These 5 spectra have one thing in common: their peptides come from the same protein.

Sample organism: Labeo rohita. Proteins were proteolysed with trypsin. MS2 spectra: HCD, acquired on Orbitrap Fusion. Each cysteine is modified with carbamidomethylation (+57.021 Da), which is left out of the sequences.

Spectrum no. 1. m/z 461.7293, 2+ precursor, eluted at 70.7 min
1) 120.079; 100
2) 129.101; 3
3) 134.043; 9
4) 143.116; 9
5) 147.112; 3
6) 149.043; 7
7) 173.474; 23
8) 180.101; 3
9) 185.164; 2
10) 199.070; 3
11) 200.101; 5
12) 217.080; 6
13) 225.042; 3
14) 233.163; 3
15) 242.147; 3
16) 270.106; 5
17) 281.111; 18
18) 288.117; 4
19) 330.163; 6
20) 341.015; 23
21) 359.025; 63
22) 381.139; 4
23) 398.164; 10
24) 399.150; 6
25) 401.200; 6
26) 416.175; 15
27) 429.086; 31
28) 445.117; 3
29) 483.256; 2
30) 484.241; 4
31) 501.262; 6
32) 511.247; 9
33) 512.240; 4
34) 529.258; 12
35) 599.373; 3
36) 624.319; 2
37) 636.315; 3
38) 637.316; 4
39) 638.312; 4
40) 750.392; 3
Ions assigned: 134.043 y1 +D, 281.111 y2 +F, 636.315 y5 +EII, 200.101 b2 +QA, 416.175 b4 +SE, 529.258 b5 +I, 270.106 b3-NH3, 398.164 b4-H2O, 399.150 b4-NH3, 511.247 b5-H2O, 501.262 a5, 199.070 int SE-H2O, 217.080 int SE, 288.117 int ASE, 330.163 int SEI, 401.200 int ASEI, 120.079 Imm-F
Suggested sequence: QASEIIFD - 0.99

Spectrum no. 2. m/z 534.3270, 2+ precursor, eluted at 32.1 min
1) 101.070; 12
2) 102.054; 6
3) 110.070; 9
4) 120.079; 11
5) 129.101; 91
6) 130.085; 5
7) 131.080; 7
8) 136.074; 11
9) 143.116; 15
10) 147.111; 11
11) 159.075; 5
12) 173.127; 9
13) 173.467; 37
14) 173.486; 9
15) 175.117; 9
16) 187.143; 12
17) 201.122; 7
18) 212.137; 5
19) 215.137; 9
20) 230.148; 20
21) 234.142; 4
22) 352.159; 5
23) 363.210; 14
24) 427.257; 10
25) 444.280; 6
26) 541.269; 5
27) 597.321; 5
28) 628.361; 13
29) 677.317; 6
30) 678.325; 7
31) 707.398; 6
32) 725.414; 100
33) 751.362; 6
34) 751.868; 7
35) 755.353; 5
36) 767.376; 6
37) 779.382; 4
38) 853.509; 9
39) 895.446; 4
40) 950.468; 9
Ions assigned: 147.111 y1 +K, 234.142 y2 +S, 444.280 y4 +PL, 628.361 y6 +PS, 725.414 y7 +P, 363.210 y7++, 853.509 y8 +K, 427.257 y8++, 215.137 b2 +LT, 129.101 y1-H2O, 130.085 y1-NH3, 707.398 y7-H2O, 187.143 a2
Suggested sequence: LTKPPSPLSK - 0.99

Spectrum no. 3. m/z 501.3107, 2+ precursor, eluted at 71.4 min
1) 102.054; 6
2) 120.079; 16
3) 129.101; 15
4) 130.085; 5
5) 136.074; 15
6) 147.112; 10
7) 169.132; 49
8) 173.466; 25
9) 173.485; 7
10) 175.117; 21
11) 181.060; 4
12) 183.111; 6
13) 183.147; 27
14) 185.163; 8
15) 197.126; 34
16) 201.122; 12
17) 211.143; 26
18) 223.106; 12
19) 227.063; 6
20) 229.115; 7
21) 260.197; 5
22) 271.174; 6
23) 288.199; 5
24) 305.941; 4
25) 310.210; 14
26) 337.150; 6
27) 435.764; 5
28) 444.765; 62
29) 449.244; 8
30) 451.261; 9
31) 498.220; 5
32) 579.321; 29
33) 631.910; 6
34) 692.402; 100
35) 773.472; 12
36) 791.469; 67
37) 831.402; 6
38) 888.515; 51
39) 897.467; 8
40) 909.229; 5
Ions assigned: 175.117 y1 +R, 288.199 y2 +L, 451.261 y3 +Y, 579.321 y4 +Q, 692.402 y5 +L, 791.469 y6 +V, 888.515 y7 +P, 444.765 y7++, 211.143 b2 +LP, 310.210 b3 +V, 271.174 y2-NH3, 183.147 a2, 169.132 int PV-CO, 197.126 int PV, 136.074 Imm-Y
Suggested sequence: LPVLQYLR - 0.99

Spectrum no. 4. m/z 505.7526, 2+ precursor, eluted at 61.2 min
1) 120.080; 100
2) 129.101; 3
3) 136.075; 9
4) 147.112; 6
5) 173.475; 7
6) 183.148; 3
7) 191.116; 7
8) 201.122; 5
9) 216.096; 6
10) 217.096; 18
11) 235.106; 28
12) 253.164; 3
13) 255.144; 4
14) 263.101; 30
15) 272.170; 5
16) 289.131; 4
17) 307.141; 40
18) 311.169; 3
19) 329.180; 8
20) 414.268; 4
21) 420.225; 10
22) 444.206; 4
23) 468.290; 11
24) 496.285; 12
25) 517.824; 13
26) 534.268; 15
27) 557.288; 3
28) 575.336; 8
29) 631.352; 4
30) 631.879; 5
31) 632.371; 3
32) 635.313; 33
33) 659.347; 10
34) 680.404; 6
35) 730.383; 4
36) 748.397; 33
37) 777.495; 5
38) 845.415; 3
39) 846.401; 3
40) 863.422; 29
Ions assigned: 147.112 y1 +K, 307.141 y2 +C, 420.225 y3 +I, 534.268 y4 +N, 635.313 y5 +T, 748.397 y6 +L, 863.422 y7 +D, 263.101 b2 +FD, 129.101 y1-H2O, 289.131 y2-H2O, 730.383 y6-H2O, 845.415 y7-H2O, 846.401 y7-NH3, 235.106 a2, 216.096 int TN, 311.169 int LTN-H2O, 329.180 int LTN, 444.206 int DLTN, 120.080 Imm-F
Suggested sequence: FDLTNICK - 0.99
Probably mixed in: LRPEYPIDTRPVIPVPR/4 at m/z 505.29, with 272.170 y2, 468.290 y4, 496.285 b4, 659.347 b5, 777.495 y7

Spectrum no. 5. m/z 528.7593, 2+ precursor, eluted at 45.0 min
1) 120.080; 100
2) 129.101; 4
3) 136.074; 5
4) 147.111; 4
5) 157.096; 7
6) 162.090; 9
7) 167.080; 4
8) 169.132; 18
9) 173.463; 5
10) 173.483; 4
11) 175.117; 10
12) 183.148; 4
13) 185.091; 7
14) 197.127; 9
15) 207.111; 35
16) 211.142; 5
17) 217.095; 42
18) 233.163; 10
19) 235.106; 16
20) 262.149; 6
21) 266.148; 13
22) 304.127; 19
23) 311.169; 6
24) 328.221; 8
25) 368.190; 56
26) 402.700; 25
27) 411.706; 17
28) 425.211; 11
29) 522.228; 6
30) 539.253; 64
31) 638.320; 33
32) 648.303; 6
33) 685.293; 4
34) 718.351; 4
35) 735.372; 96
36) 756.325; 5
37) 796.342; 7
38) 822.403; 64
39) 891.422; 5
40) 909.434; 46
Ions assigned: 175.117 y1 +R, 262.149 y2 +S, 425.211 y3 +Y, 539.253 y4 +N, 638.320 y5 +V, 735.372 y6 +P, 368.190 y6++, 822.403 y7 +S, 411.706 y7++, 909.434 y8 +S, 235.106 b2 +FS, 522.228 y4-NH3, 718.351 y6-NH3, 402.700 y7-H2O++, 891.422 y8-H2O, 217.095 b2-H2O, 304.127 b3-H2O, 207.111 a2, 157.096 int SP-CO, 167.080 int SP-H2O, 169.132 int PV-CO, 185.091 int SP, 197.127 int PV, 311.169 int PVN, 120.080 Imm-F, 136.074 Imm-Y
Suggested sequence: FSSPVNYSR - 0.99

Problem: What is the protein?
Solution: Lumican (ROHU_026584, A0A498ML95).

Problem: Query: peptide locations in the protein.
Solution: LTKPPSPLSK (132-141), LPVLQYLR (234-241), FDLTNICK (295-302), FSSPVNYSR (303-311), QASEIIFD (337-344).

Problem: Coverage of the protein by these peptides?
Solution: Sequence coverage is 12% (43 of 344 residues).